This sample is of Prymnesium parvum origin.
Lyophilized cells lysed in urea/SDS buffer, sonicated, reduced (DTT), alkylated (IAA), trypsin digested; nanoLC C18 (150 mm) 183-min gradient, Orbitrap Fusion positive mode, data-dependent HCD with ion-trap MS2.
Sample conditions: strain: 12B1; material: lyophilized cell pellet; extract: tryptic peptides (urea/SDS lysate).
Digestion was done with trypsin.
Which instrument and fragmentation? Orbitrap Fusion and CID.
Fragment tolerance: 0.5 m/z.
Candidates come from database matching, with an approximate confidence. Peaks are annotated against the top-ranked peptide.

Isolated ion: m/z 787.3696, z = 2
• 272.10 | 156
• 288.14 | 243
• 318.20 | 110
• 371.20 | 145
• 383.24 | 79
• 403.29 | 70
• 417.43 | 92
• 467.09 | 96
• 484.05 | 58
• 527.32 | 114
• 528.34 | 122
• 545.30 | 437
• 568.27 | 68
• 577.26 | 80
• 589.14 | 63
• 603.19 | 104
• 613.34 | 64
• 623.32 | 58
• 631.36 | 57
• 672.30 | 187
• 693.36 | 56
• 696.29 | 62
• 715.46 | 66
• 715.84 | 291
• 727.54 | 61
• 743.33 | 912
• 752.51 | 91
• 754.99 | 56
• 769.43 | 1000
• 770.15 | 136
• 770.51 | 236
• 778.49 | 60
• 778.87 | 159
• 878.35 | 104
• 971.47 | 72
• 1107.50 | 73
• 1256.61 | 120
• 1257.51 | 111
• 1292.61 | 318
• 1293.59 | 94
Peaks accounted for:
mz,ion
318.20,y(3) +GNK
417.43,y(4) +V
603.19,y(6) +SV
878.35,y(9) +SGM
1107.50,y(11) +TQ
1292.61,y(14) +GGA
715.84,y(15)²⁺ +H
467.09,b(6)
568.27,b(7) +T
696.29,b(8) +Q
971.47,b(11) +SGM
1256.61,b(14) +SVV
545.30,y(11)-H2O²⁺
778.49,precursor-H2O²⁺
1257.51,b(14) iso1
1293.59,y(14) iso1
Possible sequences: {"GSHGGATQSGMSVVGNK": "almost certain"}
Formula: C62H104N22O24S; Theoretical neutral mass: 1572.7315 Da; Bonds covered: 8 of 16; Protein match: Calponin-homology (CH) domain-containing protein (AB1Y20_005402, A0AB34J467); Position in protein: 403-419; Taxon: Prymnesium parvum; Observed mass: 1572.725 Da; Order not shown by the fragments: G1-S2, G4-A6, S9-M11, S12-V13, G15-K17